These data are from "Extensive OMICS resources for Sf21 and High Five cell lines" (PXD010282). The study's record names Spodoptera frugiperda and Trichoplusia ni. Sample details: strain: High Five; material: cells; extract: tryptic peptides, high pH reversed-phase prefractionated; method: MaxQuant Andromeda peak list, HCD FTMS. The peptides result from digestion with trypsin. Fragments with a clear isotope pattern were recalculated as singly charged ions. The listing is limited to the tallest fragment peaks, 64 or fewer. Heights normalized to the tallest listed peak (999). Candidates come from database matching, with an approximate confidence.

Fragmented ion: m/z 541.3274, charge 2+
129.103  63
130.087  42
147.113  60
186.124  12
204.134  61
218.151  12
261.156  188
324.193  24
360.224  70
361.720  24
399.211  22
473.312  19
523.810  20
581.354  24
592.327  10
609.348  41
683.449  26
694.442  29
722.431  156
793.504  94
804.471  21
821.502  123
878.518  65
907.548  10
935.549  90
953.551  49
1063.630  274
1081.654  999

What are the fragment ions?
147.113: y1 +K, 204.134: y2 +G, 261.156: y3 +G, 360.224: y4 +V, 473.312: y5 +L, 683.449: y7 +PI, 399.211: b3 +QNR, 609.348: b5 +PI, 722.431: b6 +L, 361.720: b6 2+, 821.502: b7 +V, 878.518: b8 +G, 935.549: b9 +G, 129.103: y1-H2O, 130.087: y1-NH3, 186.124: y2-H2O, 592.327: b5-NH3, 804.471: b7-NH3, 581.354: a5, 694.442: a6, 793.504: a7, 907.548: a9, 1081.654: precursor

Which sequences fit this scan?
QNRPILVGGK (0.99)

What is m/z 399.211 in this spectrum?
Ion: b3. m/z: 399.211. Corresponds to the first 3 residues (QNR), charge 1+.